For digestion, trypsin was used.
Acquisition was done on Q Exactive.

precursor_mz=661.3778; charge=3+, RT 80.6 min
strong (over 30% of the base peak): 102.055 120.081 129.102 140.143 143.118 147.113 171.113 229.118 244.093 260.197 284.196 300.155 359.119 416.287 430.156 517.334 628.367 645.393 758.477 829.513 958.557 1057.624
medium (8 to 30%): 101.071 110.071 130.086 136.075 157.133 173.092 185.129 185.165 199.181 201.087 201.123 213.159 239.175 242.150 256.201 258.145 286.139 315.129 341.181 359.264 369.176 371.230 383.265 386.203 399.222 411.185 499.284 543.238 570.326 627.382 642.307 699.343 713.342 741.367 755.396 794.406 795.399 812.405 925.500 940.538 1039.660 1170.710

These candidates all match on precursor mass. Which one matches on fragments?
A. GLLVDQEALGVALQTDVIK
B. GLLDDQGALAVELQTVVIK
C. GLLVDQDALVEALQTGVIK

GLLVDQDALVEALQTGVIK, listed as C.

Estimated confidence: 0.99
Identified fragments: 101.071: imm Q; 102.055: imm E; 129.102: y1-H2O; 130.086: y1-NH3; 143.118: a2; 147.113: y1; 157.133: int AL-CO; 171.113: b2; 173.092: int EA-CO; 185.129: int AL; 185.165: int LV-CO; 201.087: int EA; 201.123: int VE-CO; 213.159: int LV; 229.118: int VE; 242.150: int LQ; 244.093: int DQ; 256.201: a3; 258.145: int TGV; 260.197: y2; 284.196: b3; 300.155: int DAL; 315.129: int QDA; 359.119: int DQD; 359.264: y3; 371.230: y7-NH3²⁺; 383.265: b4; 386.203: int QTGV; 399.222: int DALV; 416.287: y4; 430.156: int DQDA; 517.334: y5; 627.382: y6-H2O; 628.367: y6-NH3; 645.393: y6; 758.477: y7; 794.406: b8-H2O; 829.513: y8; 925.500: b9; 940.538: y9-H2O; 958.557: y9; 1057.624: y10; 1170.710: y11